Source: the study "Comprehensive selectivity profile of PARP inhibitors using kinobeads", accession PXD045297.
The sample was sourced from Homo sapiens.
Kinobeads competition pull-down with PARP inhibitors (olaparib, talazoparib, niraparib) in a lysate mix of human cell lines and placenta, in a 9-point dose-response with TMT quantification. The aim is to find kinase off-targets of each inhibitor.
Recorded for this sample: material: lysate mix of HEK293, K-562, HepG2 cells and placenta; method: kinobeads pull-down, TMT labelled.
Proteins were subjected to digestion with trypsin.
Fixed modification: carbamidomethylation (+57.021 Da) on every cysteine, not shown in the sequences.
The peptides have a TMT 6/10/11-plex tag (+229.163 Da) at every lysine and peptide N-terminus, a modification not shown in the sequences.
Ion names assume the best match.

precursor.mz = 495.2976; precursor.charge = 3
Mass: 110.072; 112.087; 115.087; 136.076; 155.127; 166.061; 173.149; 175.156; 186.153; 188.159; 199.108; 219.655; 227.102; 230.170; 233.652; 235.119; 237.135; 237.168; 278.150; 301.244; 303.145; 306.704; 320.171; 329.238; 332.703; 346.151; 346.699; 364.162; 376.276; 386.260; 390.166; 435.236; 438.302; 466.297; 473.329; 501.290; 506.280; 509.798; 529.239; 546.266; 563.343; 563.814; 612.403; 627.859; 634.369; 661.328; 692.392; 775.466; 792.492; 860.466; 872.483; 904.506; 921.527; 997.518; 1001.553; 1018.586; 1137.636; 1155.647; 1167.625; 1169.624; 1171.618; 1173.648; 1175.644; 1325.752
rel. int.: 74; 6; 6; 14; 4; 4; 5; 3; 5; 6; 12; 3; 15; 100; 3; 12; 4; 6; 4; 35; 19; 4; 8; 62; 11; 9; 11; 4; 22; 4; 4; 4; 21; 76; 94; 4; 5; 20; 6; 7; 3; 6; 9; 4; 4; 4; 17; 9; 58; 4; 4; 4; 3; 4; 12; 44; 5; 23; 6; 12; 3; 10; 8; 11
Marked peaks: 110.072 = H immonium, 112.087 = R-NH3 immonium, 136.076 = Y immonium, 199.108 = internal-PE-CO, 227.102 = internal-PE, 230.170 = cleaved tag, 233.652 = b2++, 235.119 = internal-HP, 237.168 = y2++, 301.244 = a1, 306.704 = y3-NH3++, 320.171 = internal-YR, 329.238 = b1, 346.151 = internal-HPE-H2O, 346.699 = b4++, 364.162 = internal-HPE, 376.276 = y1, 390.166 = internal-PEY, 438.302 = a2, 466.297 = b2, 473.329 = y2, 501.290 = y6-NH3++, 506.280 = b6++, 509.798 = y6++, 546.266 = internal-PEYR, 612.403 = y3-NH3, 692.392 = b4, 775.466 = y4-NH3, 792.492 = y4, 904.506 = y5-NH3, 921.527 = y5, 1001.553 = y6-NH3, 1018.586 = y6, 1137.636 = y7-H2O, 1155.647 = y7
Possible identities:
1. VHPEYRPK (99%)
Explained intensity: 83%; Bond coverage: 6 of 7; From protein: Casein kinase II subunit beta (CSNK2B, P67870); Termini: one end was not made by the enzyme; Order not shown by the fragments: Y5-R6